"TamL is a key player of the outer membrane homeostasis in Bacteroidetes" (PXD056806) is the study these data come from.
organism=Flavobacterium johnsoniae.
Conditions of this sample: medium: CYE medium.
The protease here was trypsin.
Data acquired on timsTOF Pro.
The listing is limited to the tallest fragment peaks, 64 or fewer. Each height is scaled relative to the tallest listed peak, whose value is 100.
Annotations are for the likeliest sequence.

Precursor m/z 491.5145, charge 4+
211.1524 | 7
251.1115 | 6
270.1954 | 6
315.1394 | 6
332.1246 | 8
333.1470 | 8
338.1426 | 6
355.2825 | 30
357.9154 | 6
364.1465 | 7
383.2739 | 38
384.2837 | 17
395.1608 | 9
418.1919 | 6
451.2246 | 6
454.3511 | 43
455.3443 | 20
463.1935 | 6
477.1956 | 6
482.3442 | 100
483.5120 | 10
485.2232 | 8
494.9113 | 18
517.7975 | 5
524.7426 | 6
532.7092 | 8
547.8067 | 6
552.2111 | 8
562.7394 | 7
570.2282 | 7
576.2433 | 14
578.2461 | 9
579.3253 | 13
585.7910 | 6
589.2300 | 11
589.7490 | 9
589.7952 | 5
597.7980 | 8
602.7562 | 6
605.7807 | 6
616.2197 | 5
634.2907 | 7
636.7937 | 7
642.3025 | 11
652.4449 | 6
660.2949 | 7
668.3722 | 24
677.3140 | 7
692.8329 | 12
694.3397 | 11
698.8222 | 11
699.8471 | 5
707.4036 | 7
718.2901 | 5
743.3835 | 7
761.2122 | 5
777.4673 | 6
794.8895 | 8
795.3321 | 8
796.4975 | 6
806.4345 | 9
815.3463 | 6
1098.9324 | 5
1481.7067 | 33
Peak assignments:
668.3722 → y6
642.3025 → y11^2
692.8329 → y12^2
1481.7067 → y13
270.1954 → b2
383.2739 → b3
482.3442 → b4
579.3253 → y5-18
777.4673 → b7-18
355.2825 → a3
454.3511 → a4
Rank 1: RILVPTDFSEHAEHALK [90%]
Modified residues: none
Elemental formula: C88H139N25O26
Intensity explained: 43%
Bond coverage: 6 of 16